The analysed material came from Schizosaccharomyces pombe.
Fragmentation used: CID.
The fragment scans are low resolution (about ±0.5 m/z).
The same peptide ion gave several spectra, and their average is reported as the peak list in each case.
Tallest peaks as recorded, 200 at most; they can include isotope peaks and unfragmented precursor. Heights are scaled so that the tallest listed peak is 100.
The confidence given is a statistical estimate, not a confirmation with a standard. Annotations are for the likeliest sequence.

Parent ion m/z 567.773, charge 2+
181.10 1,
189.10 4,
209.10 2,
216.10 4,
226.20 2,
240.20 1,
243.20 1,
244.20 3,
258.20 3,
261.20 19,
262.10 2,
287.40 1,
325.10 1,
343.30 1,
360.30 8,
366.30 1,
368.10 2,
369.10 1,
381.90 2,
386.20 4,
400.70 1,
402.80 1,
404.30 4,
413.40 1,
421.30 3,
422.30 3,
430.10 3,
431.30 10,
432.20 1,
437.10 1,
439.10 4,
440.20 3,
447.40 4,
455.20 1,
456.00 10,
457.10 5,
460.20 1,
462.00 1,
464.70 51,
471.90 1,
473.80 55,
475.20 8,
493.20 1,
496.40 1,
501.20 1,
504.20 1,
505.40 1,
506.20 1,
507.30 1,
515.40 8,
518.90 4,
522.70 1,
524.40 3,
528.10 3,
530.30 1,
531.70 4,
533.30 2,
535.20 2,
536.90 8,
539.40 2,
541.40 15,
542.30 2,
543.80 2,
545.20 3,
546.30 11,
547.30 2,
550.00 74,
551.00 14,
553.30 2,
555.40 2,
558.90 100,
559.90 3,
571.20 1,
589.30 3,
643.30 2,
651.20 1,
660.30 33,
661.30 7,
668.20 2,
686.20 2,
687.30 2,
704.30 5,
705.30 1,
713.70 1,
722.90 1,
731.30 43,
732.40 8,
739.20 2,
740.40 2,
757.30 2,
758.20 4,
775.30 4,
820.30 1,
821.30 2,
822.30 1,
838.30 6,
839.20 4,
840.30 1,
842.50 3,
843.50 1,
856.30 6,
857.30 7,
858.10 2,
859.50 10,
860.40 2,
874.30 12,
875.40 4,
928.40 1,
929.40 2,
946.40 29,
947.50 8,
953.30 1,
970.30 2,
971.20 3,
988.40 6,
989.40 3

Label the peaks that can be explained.
189.10 (b2); 244.20 (y2-NH3); 258.20 (b3-H2O); 261.20 (y2); 360.30 (y3); 386.20 (b4-H2O); 404.30 (b4); 431.30 (y4); 432.20 (y4 13C); 464.70 (y9-H2O^2); 473.80 (y9^2); 475.20 (b5); 515.40 (y10-H2O^2); 546.30 (y5); 547.30 (y5 13C); 558.90 (prec-H2O^2); 589.30 (b6); 660.30 (y6); 661.30 (y6 13C); 686.20 (b7-H2O); 687.30 (b7-NH3); 704.30 (b7); 705.30 (b7 13C); 731.30 (y7); 732.40 (y7 13C); 758.20 (b8-NH3); 775.30 (b8); 856.30 (b9-H2O); 857.30 (b9-NH3); 859.50 (y8); 860.40 (y8 13C); 874.30 (b9); 875.40 (b9 13C); 946.40 (y9); 947.50 (y9 13C); 988.40 (b10); 989.40 (b10 13C)

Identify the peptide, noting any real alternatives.
* STSQANDAVNK | 99%

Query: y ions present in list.
y2, y3, y4, y5, y6, y7, y8 and y9.